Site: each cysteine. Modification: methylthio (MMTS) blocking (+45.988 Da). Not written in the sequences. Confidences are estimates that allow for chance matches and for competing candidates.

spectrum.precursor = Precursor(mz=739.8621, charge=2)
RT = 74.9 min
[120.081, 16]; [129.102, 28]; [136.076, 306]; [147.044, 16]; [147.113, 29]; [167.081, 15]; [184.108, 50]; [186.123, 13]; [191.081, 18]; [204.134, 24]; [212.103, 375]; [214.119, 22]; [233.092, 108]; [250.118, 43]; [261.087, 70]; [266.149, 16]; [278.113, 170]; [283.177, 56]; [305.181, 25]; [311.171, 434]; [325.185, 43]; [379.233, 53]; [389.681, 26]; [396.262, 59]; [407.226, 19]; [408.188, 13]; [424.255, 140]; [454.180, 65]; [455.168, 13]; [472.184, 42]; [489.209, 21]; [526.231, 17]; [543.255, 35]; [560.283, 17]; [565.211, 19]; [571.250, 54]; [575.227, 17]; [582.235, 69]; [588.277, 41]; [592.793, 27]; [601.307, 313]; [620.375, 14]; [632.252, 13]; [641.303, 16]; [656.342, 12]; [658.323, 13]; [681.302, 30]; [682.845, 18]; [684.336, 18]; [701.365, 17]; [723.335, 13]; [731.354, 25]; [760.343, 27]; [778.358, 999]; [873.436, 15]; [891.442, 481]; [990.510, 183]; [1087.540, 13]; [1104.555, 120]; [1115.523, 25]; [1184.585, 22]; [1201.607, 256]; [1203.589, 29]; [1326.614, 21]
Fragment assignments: 147.11 [y1] | 204.13 [y2] | 305.18 [y3] | 454.18 [y4] | 582.24 [y5] | 681.30 [y6] | 778.36 [y7] | 389.68 [y7 2+] | 891.44 [y8] | 990.51 [y9] | 1104.56 [y10] | 1201.61 [y11] | 601.31 [y11 2+] | 658.32 [y12 2+] | 278.11 [b2] | 489.21 [b4] | 588.28 [b5] | 701.37 [b6] | 129.10 [y1-H2O] | 186.12 [y2-H2O] | 565.21 [y5-NH3] | 760.34 [y7-H2O] | 873.44 [y8-H2O] | 1184.59 [y11-NH3] | 592.79 [y11-NH3 2+] | 261.09 [b2-NH3] | 472.18 [b4-NH3] | 571.25 [b5-NH3] | 684.34 [b6-NH3] | 250.12 [a2] | 560.28 [a5] | 731.35 [precursor-NH3 2+] | 184.11 [int(NP-CO)] | 212.10 [int(NP)] | 214.12 [int(NV)] | 311.17 [int(PNV)] | 325.19 [int(PVQ)] | 424.26 [int(PNVL)] | 575.23 [int(PVQCT)] | 620.38 [int(PNVLPV)] | 632.25 [int(PVQCTG)] | 136.08 [immonium Y]
Peptide call: YNPNVLPVQCTGK, probability 99%
Mods: only the fixed ones; Molecular formula: C64H103N17O19S2; Intensity explained: 89%; Bond coverage: 12 of 12; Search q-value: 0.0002; Protein match: Sodium/potassium-transporting ATPase subunit beta-1 (Atp1b1, P07340); Residues: 205-217; Taxon: Rattus norvegicus; Neutral mass: 1477.710 Da; Stretches of unproven order: none

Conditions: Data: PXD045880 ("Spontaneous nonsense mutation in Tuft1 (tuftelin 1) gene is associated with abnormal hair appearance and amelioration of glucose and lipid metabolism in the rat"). Material from Rattus norvegicus was analysed. The study asks how a spontaneous nonsense mutation in the Tuft1 gene, found in the BXH6 recombinant inbred rat strain, affects glucose and lipid metabolism. Liver proteomes of four wild-type and four Tuft1 mutant BXH6 rats were compared by label-free DDA proteomics. Conditions of this sample: strain: BXH6 recombinant inbred; material: liver; genotype: Tuft1 nonsense mutant. Proteolysis was carried out with trypsin. Instrument: Orbitrap Exploris 480 (fragmentation by HCD).